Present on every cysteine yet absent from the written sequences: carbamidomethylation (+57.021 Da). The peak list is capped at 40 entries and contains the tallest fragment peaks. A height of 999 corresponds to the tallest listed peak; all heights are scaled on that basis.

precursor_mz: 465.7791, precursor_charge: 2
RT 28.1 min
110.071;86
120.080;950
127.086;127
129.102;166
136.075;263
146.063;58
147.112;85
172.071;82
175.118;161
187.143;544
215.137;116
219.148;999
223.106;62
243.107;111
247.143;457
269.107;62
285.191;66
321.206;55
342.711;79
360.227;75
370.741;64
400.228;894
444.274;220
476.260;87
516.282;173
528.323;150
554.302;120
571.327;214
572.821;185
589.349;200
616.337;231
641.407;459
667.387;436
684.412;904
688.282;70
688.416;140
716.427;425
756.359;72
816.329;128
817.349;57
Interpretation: FVLK(+43.01)PQR (confidence 0.90)
Modifications: carbamylation on K4 | Theoretical neutral mass: 929.5447 Da | Precursor mass error: -1.1 ppm | Intensity explained: 54% | Backbone bonds with an ion: 4 of 6 | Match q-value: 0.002 | Protein's organism: Homo sapiens | Observed mass: 929.544 Da
Fragment assignments:
* 120.080 = imm F
* 175.118 = y1
* 219.148 = a2
* 247.143 = b2
* 285.191 = int. LK(+43.01)
* 342.711 = y5 2+
* 360.227 = b3
* 400.228 = y3
* 554.302 = y4-NH3
* 571.327 = y4
* 667.387 = y5-NH3
* 684.412 = y5

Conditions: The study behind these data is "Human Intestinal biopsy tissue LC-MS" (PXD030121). The specimen is from Homo sapiens. Conditions of this sample: material: colon biopsy tissue; clinical group: severe ulcerative colitis; treatment: none (no infliximab history). Proteins were digested with trypsin. MS/MS on Orbitrap Exploris 480, fragmentation by HCD.